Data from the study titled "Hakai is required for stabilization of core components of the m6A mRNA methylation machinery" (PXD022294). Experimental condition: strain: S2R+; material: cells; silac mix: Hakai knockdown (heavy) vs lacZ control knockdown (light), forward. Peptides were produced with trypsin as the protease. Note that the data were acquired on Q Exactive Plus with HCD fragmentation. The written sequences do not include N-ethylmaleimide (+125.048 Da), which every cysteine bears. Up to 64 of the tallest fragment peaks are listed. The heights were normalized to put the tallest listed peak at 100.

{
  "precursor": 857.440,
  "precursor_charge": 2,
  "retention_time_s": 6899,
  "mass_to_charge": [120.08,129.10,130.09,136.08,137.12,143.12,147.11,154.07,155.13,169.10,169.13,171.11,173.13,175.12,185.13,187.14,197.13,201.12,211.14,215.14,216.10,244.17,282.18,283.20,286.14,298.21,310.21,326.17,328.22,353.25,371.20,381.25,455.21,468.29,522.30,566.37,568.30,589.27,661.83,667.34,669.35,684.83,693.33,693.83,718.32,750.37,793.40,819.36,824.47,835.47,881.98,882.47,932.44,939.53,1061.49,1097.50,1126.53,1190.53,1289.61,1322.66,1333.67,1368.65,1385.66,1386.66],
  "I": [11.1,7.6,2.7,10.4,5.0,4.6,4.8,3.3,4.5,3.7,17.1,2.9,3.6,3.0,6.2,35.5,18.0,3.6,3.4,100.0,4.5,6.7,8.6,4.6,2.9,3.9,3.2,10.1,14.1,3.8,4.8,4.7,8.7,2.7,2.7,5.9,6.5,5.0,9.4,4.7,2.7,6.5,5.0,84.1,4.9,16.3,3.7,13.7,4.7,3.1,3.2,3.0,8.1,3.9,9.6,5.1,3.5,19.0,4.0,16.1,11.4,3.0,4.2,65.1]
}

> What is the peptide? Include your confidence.
TLIPVEELTEM(+15.99)ASEK(+8.01)
Estimated confidence: 99%

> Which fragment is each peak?
- 155.13: y1
- 371.20: y3
- 589.27: y5
- 718.32: y6
- 819.36: y7
- 932.44: y8
- 1061.49: y9
- 1190.53: y10
- 1289.61: y11
- 1386.66: y12
- 693.83: y12^2
- 750.37: y13^2
- 215.14: b2
- 328.22: b3
- 137.12: y1-18
- 1126.53: y10-64
- 1322.66: y12-64
- 1368.65: y12-18
- 661.83: y12-64^2
- 684.83: y12-18^2
- 197.13: b2-18
- 310.21: b3-18
- 187.14: a2
- 211.14: int IP
- 326.17: int PVE
- 455.21: int PVEE
- 568.30: int PVEEL
- 669.35: int PVEELT

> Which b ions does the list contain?
b2 and b3.

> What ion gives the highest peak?
The peak at m/z 215.14 is assigned to b2, which represents the first 2 residues (TL), charge 1+.

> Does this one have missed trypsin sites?
Count: 0.

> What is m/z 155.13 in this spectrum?
mz=155.13; ion=y1; description=the last residue (K), charge 1+